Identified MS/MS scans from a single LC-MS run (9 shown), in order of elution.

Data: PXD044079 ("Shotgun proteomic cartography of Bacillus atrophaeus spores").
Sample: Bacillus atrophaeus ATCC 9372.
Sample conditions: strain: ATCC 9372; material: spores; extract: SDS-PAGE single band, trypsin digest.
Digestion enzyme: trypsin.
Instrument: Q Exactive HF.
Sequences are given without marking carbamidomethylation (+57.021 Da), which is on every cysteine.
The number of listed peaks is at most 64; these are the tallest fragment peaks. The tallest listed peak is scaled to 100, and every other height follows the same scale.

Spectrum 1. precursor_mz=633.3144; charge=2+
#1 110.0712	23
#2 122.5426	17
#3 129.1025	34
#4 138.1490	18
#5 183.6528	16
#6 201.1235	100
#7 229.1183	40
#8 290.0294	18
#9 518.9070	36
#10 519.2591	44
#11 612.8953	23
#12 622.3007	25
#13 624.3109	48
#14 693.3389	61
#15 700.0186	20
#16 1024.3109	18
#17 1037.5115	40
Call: DITDKATSTGEK
Conf.: 0.90
Matched peaks: 129.1025 (y(1)-H2O) | 201.1235 (a(2)) | 229.1183 (b(2)) | 519.2591 (y(10)++) | 622.3007 (y(6)) | 624.3109 (precursor-H2O++) | 693.3389 (y(7)) | 1037.5115 (y(10))

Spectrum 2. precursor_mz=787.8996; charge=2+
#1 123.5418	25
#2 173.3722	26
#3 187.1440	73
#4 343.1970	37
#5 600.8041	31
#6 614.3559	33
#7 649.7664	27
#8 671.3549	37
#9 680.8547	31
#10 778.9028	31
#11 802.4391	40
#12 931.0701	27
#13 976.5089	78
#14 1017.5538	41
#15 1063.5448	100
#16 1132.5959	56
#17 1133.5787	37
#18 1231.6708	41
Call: SSISHSGASFAPGTIR
Conf.: 0.90
Matched peaks: 600.8041 (y(12)++) | 614.3559 (y(6)) | 778.9028 (precursor-H2O++) | 976.5089 (y(10)) | 1063.5448 (y(11))
Apparently also in the isolation window: TIQVDSKQETVIGR/2 at m/z 787.43, with 343.1970 (b(3)) | 802.4391 (y(7)) | 1132.5959 (y(10)) | 1231.6708 (y(11))

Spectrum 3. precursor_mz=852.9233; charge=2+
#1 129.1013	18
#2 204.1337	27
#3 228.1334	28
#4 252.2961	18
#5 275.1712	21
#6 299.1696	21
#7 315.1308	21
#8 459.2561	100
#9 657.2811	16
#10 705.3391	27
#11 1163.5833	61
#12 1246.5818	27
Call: INAENPSKNFMPSAGK
Conf.: 0.90
Matched peaks: 129.1013 (y(1)-H2O) | 204.1337 (y(2)) | 228.1334 (b(2)) | 275.1712 (y(3)) | 299.1696 (b(3)) | 315.1308 (int(NAE)) | 459.2561 (y(5)) | 705.3391 (int(PSKNFM)) | 1163.5833 (y(11)) | 1246.5818 (b(11))

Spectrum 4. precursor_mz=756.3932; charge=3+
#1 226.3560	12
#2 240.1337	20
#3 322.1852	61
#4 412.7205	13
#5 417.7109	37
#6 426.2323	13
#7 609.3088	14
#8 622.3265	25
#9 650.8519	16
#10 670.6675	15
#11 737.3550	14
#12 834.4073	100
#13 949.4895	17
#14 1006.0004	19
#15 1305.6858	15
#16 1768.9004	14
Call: EKPAHAFVSPGLAQPDGKDFR
Conf.: 0.90
Matched peaks: 240.1337 (b(2)-H2O) | 322.1852 (y(2)) | 417.7109 (y(7)++) | 426.2323 (b(4)) | 622.3265 (y(5)) | 737.3550 (y(6)) | 834.4073 (y(7)) | 949.4895 (b(9)-H2O) | 1305.6858 (b(13))

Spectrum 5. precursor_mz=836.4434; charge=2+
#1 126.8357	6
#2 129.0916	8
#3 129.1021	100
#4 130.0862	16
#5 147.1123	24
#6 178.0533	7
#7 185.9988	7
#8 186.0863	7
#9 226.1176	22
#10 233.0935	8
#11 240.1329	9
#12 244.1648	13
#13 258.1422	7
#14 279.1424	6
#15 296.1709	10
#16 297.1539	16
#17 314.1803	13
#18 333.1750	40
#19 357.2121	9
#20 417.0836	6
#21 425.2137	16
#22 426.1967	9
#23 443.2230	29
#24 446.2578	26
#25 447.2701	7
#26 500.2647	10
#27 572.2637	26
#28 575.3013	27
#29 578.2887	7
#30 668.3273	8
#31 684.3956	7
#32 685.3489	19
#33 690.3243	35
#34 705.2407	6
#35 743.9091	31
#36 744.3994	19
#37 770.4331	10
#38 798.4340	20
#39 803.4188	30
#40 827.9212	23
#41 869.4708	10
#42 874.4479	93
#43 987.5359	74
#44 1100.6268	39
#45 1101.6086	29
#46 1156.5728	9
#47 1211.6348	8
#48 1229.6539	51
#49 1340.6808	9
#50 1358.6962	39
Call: ANKEELLAIDEIGEK
Conf.: 0.99
Matched peaks: 129.1021 (y(1)-H2O) | 130.0862 (y(1)-NH3) | 147.1123 (y(1)) | 186.0863 (b(2)) | 258.1422 (y(2)-H2O) | 296.1709 (b(3)-H2O) | 297.1539 (b(3)-NH3) | 314.1803 (b(3)) | 333.1750 (y(3)) | 425.2137 (b(4)-H2O) | 426.1967 (b(4)-NH3) | 443.2230 (b(4)) | 446.2578 (y(4)) | 572.2637 (b(5)) | 575.3013 (y(5)) | 668.3273 (b(6)-NH3) | 685.3489 (b(6)) | 690.3243 (y(6)) | 743.9091 (y(13)++) | 770.4331 (a(7)) | 798.4340 (b(7)) | 803.4188 (y(7)) | 827.9212 (precursor-NH3++) | 869.4708 (b(8)) | 874.4479 (y(8)) | 987.5359 (y(9)) | 1100.6268 (y(10)) | 1211.6348 (y(11)-H2O) | 1229.6539 (y(11)) | 1340.6808 (y(12)-H2O) | 1358.6962 (y(12))

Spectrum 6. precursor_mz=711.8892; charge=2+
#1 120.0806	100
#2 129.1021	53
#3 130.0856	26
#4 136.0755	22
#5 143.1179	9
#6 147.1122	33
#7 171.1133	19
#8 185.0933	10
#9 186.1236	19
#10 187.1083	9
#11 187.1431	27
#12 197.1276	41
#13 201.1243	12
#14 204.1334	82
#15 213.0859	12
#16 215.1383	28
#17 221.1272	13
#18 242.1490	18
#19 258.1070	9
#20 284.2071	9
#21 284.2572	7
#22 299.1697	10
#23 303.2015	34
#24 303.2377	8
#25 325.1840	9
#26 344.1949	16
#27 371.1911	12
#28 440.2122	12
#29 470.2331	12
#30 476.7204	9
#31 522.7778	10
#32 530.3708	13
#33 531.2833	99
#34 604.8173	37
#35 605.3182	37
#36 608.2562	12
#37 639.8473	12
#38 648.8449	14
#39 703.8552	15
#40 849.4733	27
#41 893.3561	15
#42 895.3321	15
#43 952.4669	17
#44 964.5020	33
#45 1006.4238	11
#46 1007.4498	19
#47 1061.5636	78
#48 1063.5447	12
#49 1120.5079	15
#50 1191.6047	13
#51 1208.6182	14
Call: ITFPDGAVKEFAK
Conf.: 0.90
Matched peaks: 120.0806 (F immonium) | 129.1021 (y(1)-H2O) | 130.0856 (y(1)-NH3) | 143.1179 (int(AV-CO)) | 147.1122 (y(1)) | 171.1133 (int(AV)) | 185.0933 (int(PD-CO)) | 187.1431 (a(2)) | 197.1276 (b(2)-H2O) | 201.1243 (y(2)-NH3) | 213.0859 (int(PD)) | 215.1383 (b(2)) | 344.1949 (b(3)-H2O) | 440.2122 (int(PDGAV)) | 522.7778 (y(10)-NH3++) | 531.2833 (y(10)++) | 604.8173 (y(11)++) | 605.3182 (y(5)-NH3) | 849.4733 (y(8)) | 964.5020 (y(9)) | 1061.5636 (y(10)) | 1191.6047 (y(11)-NH3) | 1208.6182 (y(11))

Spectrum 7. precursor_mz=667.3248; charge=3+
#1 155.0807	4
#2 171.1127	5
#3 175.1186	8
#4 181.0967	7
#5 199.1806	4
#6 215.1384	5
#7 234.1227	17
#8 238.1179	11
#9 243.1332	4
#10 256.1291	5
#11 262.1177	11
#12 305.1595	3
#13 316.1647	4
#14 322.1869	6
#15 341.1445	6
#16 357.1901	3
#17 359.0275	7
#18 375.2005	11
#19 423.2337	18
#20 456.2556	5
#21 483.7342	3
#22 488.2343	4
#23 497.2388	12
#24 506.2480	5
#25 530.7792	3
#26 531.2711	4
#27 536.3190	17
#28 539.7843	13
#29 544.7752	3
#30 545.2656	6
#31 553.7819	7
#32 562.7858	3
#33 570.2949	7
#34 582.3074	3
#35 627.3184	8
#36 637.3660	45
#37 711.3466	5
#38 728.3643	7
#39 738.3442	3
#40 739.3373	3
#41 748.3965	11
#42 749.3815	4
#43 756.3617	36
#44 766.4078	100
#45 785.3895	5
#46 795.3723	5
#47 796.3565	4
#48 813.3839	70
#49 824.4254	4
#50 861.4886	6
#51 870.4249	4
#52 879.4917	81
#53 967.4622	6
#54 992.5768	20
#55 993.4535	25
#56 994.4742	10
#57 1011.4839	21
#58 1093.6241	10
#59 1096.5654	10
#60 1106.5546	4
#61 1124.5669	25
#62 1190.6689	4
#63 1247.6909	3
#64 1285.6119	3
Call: NFLPGADCLSTIECFKK
Conf.: 0.90
Matched peaks: 234.1227 (a(2)) | 262.1177 (b(2)) | 341.1445 (int(PGAD)) | 357.1901 (b(3)-H2O) | 375.2005 (b(3)) | 582.3074 (y(4)) | 711.3466 (y(5)) | 813.3839 (y(14)++) | 824.4254 (y(6)) | 1285.6119 (y(10))

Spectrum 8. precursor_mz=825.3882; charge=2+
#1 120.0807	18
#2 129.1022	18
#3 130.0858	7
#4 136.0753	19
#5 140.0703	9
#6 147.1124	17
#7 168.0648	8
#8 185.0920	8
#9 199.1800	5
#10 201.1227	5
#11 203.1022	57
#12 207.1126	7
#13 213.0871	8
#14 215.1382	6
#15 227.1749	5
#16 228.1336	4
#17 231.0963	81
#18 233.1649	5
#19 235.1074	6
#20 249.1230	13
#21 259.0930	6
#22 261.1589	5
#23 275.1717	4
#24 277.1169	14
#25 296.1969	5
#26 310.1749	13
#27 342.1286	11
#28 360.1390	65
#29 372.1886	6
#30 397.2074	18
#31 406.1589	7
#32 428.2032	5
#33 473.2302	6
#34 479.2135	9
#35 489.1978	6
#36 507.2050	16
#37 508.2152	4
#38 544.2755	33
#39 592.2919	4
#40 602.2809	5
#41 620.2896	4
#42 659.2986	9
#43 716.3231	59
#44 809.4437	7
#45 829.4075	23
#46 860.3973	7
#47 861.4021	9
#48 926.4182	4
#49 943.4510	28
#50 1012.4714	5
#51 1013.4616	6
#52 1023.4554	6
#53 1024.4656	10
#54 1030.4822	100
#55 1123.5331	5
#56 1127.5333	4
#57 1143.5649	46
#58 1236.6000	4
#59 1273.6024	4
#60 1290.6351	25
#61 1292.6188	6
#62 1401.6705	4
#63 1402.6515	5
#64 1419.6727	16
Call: TEEFLSNIGDFSYK
Conf.: 0.99
Matched peaks: 120.0807 (F immonium) | 129.1022 (y(1)-H2O) | 130.0858 (y(1)-NH3) | 136.0753 (Y immonium) | 147.1124 (y(1)) | 201.1227 (int(LS)) | 203.1022 (a(2)) | 207.1126 (int(FS-CO)) | 213.0871 (b(2)-H2O) | 228.1336 (int(NI)) | 231.0963 (b(2)) | 233.1649 (int(FL-CO)) | 235.1074 (int(FS)) | 249.1230 (int(EF-CO)) | 259.0930 (int(EE)) | 261.1589 (int(FL)) | 277.1169 (int(EF)) | 310.1749 (y(2)) | 342.1286 (b(3)-H2O) | 360.1390 (b(3)) | 372.1886 (int(SNIG)) | 397.2074 (y(3)) | 406.1589 (int(EEF)) | 479.2135 (a(4)) | 489.1978 (b(4)-H2O) | 507.2050 (b(4)) | 544.2755 (y(4)) | 592.2919 (a(5)) | 602.2809 (b(5)-H2O) | 620.2896 (b(5)) | 659.2986 (y(5)) | 716.3231 (y(6)) | 829.4075 (y(7)) | 926.4182 (y(8)-NH3) | 943.4510 (y(8)) | 1012.4714 (y(9)-H2O) | 1013.4616 (y(9)-NH3) | 1030.4822 (y(9)) | 1143.5649 (y(10)) | 1273.6024 (y(11)-NH3) | 1290.6351 (y(11)) | 1401.6705 (y(12)-H2O) | 1402.6515 (y(12)-NH3) | 1419.6727 (y(12))

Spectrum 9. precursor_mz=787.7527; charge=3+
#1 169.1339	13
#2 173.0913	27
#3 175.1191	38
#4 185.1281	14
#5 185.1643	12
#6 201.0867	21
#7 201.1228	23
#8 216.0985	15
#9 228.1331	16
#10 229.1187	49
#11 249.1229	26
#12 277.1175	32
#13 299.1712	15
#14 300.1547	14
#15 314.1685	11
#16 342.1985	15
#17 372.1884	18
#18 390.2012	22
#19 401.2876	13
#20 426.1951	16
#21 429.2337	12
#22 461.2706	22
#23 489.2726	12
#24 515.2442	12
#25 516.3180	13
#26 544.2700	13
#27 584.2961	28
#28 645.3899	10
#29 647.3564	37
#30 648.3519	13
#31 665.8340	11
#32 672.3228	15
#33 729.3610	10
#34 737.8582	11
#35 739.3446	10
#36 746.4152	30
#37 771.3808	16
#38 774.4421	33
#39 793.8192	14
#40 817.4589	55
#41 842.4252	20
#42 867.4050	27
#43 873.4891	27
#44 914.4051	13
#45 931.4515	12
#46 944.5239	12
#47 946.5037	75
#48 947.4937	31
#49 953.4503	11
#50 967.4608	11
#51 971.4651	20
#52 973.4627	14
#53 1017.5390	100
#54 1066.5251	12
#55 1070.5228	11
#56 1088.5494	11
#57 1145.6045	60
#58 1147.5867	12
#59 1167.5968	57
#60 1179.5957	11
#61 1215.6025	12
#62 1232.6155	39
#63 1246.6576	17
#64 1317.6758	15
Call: EFIVVDPMLATGGSAVEAINSLK
Conf.: 0.99
Matched peaks: 216.0985 (int(TGG)) | 249.1229 (a(2)) | 277.1175 (b(2)) | 299.1712 (int(AIN)) | 300.1547 (int(AVE)) | 314.1685 (int(VVD)) | 372.1884 (b(3)-H2O) | 390.2012 (b(3)) | 461.2706 (y(4)) | 489.2726 (b(4)) | 645.3899 (y(6)) | 774.4421 (y(7)) | 873.4891 (y(8)) | 931.4515 (b(8)) | 944.5239 (y(9)) | 1145.6045 (y(12)) | 1246.6576 (y(13)) | 1317.6758 (y(14))
Apparently also in the isolation window: IDLSQAEAVMDLIR/2 at m/z 787.42, with 175.1191 (y(1)) | 229.1187 (b(2)) | 342.1985 (b(3)) | 401.2876 (y(3)) | 429.2337 (b(4)) | 746.4152 (y(6)) | 817.4589 (y(7)) | 946.5037 (y(8)) | 1017.5390 (y(9))